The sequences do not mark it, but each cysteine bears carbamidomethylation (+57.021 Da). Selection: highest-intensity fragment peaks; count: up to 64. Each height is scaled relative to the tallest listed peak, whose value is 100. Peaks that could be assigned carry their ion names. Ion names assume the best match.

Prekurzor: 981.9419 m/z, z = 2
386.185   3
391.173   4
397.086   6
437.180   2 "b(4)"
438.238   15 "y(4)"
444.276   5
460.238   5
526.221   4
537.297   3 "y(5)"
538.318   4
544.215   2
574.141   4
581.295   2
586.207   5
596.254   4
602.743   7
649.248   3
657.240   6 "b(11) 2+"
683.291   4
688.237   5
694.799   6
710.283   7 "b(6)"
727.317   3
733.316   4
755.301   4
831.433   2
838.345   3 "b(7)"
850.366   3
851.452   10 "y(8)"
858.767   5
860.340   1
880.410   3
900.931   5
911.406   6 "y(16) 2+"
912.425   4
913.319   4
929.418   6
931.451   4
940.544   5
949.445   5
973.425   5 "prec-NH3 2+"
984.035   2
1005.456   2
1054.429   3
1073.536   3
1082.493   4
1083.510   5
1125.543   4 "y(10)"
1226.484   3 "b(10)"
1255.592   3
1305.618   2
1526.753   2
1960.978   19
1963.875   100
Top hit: [Delta:H(2)C(2)]-DGTHCLQCNNSLVYGAK, 0.80

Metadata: This sample is of Mus musculus origin. The sample: material: sperm from caudal epididymis; time: 8 weeks old; multiplexed genotypes: Tmem232 knockout and wild type. The enzyme used for digestion was trypsin. The measurements were made on timsTOF Pro. These are deconvoluted peaks, so an ion of higher charge, the precursor included, can appear at its 1+ m/z.